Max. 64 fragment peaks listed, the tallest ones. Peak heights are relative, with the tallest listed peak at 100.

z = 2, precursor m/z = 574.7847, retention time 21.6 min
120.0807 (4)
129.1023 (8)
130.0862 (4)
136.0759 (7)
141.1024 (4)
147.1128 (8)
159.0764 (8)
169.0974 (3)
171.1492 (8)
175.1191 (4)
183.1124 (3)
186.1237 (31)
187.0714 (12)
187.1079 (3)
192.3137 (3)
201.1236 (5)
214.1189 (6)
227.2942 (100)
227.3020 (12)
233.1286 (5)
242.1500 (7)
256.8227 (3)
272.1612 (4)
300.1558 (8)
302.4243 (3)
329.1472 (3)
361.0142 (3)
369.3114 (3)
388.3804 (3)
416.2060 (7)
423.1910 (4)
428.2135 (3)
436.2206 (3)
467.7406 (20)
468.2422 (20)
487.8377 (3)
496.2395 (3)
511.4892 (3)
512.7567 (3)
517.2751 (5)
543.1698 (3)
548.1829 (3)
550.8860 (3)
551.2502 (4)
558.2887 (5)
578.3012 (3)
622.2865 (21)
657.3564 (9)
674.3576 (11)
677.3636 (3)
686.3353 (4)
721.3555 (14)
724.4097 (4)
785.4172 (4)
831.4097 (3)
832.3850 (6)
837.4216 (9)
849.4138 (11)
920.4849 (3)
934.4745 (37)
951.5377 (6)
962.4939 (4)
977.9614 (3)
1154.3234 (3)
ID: DALQVAQEM[Oxidation]K
Reliability: almost certain
PTMs: oxidation on M9
Calculated mass: 1147.5543 Da
Error: +0.5 ppm
Intensity explained: 30%
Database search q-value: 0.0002
Fragment assignments: 147.1128 = y1 | 423.1910 = y3 | 551.2502 = y4 | 622.2865 = y5 | 721.3555 = y6 | 849.4138 = y7 | 962.4939 = y8 | 517.2751 = y9 2+ | 187.0714 = b2 | 300.1558 = b3 | 428.2135 = b4 | 129.1023 = y1-H2O | 130.0862 = y1-NH3 | 558.2887 = y5-CH4SO | 657.3564 = y6-CH4SO | 785.4172 = y7-CH4SO | 831.4097 = y7-H2O | 832.3850 = y7-NH3 | 416.2060 = y7-H2O 2+ | 159.0764 = a2 | 272.1612 = a3 | 329.1472 = internal AQE

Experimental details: The sample analysed here came from Homo sapiens. Carotid endarterectomy specimens from symptomatic and asymptomatic patients were dissected into the maximally diseased plaque zone and adjacent marginal zones. Extracellular vesicles were isolated from each region and profiled by label-free proteomics alongside a subset of intact tissues. The aim is to see how the plaque vesicle proteome differs by symptom status and tissue region. Tissue was pulverised and extracted in RIPA buffer. EVs were isolated by collagenase digestion, size exclusion chromatography and density gradient ultracentrifugation. Digestion used the PreOmics iST kit (Lys-C/trypsin). Label-free LC-MS/MS was run on an Orbitrap Exploris 480. Proteins were digested with trypsin. The mass spectrometer used was Orbitrap Exploris 480, with HCD as the fragmentation method.